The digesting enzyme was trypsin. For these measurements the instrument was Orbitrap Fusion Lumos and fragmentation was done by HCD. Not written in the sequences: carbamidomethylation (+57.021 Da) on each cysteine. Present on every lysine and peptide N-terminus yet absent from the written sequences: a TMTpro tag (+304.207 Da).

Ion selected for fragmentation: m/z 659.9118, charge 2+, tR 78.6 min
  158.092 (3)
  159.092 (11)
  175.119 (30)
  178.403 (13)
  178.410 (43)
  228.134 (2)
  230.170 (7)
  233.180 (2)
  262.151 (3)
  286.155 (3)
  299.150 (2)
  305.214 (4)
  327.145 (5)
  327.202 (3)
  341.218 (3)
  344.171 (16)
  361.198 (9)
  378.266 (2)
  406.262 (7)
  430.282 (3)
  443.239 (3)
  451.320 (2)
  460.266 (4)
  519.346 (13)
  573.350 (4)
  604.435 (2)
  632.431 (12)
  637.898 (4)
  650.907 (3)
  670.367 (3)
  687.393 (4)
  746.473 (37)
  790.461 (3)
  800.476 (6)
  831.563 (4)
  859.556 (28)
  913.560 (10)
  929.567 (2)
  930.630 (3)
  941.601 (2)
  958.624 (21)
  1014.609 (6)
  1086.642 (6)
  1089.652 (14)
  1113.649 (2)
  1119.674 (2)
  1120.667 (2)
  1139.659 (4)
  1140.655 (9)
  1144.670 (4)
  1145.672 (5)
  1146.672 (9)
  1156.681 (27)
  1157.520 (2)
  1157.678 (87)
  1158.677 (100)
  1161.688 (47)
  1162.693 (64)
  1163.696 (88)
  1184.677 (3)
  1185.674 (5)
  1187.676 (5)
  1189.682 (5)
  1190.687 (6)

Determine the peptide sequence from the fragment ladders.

The neutral mass calculated from the precursor m/z 659.9118 and charge 2+ is 1317.809 Da.

y series, reading in from the C-terminus, initial value water plus a proton (19.018):
y1 175.119: +156.101 = R
y2 361.198: +186.079 = W
y3 460.266: +99.068 = V
y4 573.350: +113.084 = L/I
y5 687.393: +114.043 = N
y6 800.476: +113.083 = L/I
y7 913.560: +113.084 = L/I
End of the y ladder to MH+: 405.26 = T with the terminal +304.21

With a proton (1.007) as the starting point, the b ladder from the N-terminus reads:
b1 406.262: +405.255 = T with the terminal +304.21
b2 519.346: +113.084 = L/I
b3 632.431: +113.085 = L/I
b4 746.473: +114.042 = N
b5 859.556: +113.083 = L/I
b6 958.624: +99.068 = V
(MH+ - H2O) less the final b ion: 342.18 = a gap, perhaps R + W

The match is TLLNLVWR (calculated mass 1317.809 Da). Note that the steps do not separate L from I.

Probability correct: 99%
Ion assignments: y1 175.119, y2 361.198, y3 460.266, y4 573.350, y5 687.393, y6 800.476, y7 913.560, b1 406.262, b2 519.346, b3 632.431, b4 746.473, b5 859.556, b6 958.624, y1-NH3 158.092, y2-NH3 344.171, y3-NH3 443.239, y5-NH3 670.367, b6-NH3 941.601, a1 378.266, a3 604.435, a5 831.563, a6 930.630, prec-H2O(2+) 650.907, internal NLV 327.202, internal LLN 341.218, W immonium 159.092, cleaved tag 305.214